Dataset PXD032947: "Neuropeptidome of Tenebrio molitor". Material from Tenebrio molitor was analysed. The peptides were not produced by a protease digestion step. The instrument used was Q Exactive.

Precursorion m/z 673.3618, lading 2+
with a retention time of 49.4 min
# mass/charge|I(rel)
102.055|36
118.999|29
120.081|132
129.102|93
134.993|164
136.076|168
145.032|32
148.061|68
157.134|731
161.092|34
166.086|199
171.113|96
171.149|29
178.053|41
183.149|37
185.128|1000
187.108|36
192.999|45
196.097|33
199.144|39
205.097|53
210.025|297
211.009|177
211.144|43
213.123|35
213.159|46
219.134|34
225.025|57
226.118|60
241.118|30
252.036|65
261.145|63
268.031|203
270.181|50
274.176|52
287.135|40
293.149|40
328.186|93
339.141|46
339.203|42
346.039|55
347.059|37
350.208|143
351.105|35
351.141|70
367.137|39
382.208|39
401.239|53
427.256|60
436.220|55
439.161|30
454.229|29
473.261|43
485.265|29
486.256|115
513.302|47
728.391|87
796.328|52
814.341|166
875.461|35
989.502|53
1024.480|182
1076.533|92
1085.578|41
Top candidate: IGVSNFNKPQIE
Confidence: high, 90%
Modified residues: none; Calculated mass: 1344.7038 Da; Precursor mass error: +3.9 ppm; Cleavages seen: 8 of 11; From protein: NADP-dependent oxidoreductase domain-containing protein (GEV33_014433, A0A8J6L751); Species: Tenebrio molitor; Observed mass: 1344.709 Da
What each peak is: 120.081 imm F | 486.256 y4 | 171.113 b2 | 1076.533 y9 | 728.391 y6 | 148.061 y1 | 261.145 y2 | 989.502 y8 | 270.181 b3 | 339.203 b4-H2O | 1085.578 b10 | 102.055 imm E | 875.461 y7 | 454.229 b5-NH3